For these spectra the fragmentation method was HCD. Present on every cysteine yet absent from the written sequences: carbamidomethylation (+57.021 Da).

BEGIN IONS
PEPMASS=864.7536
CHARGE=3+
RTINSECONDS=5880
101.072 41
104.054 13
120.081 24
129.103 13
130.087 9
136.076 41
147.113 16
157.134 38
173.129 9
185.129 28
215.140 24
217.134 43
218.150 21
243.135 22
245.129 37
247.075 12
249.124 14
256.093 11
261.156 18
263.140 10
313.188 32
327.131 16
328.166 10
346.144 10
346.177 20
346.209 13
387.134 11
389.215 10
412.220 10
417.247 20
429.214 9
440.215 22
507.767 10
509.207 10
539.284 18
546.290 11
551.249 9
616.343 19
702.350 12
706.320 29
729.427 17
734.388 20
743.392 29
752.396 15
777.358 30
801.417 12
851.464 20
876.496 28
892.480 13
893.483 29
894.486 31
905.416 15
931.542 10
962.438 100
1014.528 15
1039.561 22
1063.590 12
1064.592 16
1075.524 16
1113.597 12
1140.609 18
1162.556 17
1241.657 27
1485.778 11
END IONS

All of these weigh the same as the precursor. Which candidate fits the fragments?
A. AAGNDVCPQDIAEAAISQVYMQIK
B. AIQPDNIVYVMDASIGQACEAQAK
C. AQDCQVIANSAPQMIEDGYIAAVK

B = AIQPDNIVYVMDASIGQACEAQAK. Counting the matched b and y ions gives 1 for A, 17 for B and 1 for C.

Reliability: almost certain, 99%
Fragment matches:
mz,ion
147.11,y1
218.15,y2
346.21,y3
417.25,y4
546.29,y5
706.32,y6
777.36,y7
905.42,y8
962.44,y9
1075.52,y10
1162.56,y11
185.13,b2
313.19,b3
752.40,b7
851.46,b8
1014.53,b9
1113.60,b10
129.10,y1-18
130.09,y1-17
734.39,b7-18
157.13,a2
247.08,int(MD)
263.14,int(VY)
327.13,int(PDN)
346.14,int(VMD)
440.22,int(PDNI)
509.21,int(YVMD)
539.28,int(PDNIV)
702.35,int(PDNIVY)
101.07,immonium Q
104.05,immonium M
136.08,immonium Y